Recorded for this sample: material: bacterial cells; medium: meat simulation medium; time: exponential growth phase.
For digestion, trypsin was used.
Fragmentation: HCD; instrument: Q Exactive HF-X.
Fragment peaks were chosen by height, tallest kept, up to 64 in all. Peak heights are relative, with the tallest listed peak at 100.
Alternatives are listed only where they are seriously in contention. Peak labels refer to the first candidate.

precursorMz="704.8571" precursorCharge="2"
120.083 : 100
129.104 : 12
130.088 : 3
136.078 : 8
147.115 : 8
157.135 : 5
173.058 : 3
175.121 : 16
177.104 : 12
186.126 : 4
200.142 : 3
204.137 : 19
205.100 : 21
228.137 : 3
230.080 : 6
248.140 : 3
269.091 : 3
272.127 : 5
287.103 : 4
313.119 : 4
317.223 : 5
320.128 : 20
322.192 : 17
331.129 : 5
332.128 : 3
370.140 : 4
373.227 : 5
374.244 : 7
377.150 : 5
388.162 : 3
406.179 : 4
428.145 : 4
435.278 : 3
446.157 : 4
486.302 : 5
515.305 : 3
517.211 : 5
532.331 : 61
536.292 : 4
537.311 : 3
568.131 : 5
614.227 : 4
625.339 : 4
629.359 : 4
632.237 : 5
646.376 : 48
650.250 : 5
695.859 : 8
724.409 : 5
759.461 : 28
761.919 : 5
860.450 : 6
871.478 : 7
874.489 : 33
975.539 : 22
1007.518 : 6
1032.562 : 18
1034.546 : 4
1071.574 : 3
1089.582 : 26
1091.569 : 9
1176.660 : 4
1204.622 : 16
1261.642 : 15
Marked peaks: 175.121 -> y1 +R; 322.192 -> y2 +F; 435.278 -> y3 +I; 532.331 -> y4 +P; 646.376 -> y5 +N; 759.461 -> y6 +I; 874.489 -> y7 +D; 975.539 -> y8 +T; 1032.562 -> y9 +G; 1089.582 -> y10 +G; 1204.622 -> y11 +D; 1261.642 -> y12 +G; 205.100 -> b2 +FG; 320.128 -> b3 +D; 377.150 -> b4 +G; 650.250 -> b7 +GTD; 515.305 -> y4-NH3; 1071.574 -> y10-H2O; 536.292 -> y10-H2O²⁺; 517.211 -> b6-H2O; 632.237 -> b7-H2O; 177.104 -> a2; 173.058 -> internal GD; 200.142 -> internal IN-CO; 228.137 -> internal IN; 230.080 -> internal GDG; 287.103 -> internal GDGG; 331.129 -> internal DGGT; 120.083 -> imm. F
Call: FGDGGTDINPIFR, 0.99
Modifications: none
Molecular formula: C63H93N17O20
Mass error: +15.2 ppm
Bonds covered: 12 of 12
Species: Carnobacterium divergens
Precursor neutral mass: 1407.700 Da
Residues the ladder does not order: none
Another precursor seems to contribute: REPLEVFYGLGK (2+, m/z 704.39): 147.115 -> y1; 204.137 -> y2; 317.223 -> y3; 374.244 -> y4; 537.311 -> y5; 625.339 -> b5; 724.409 -> b6; 871.478 -> b7; 1034.546 -> b8; 1091.569 -> b9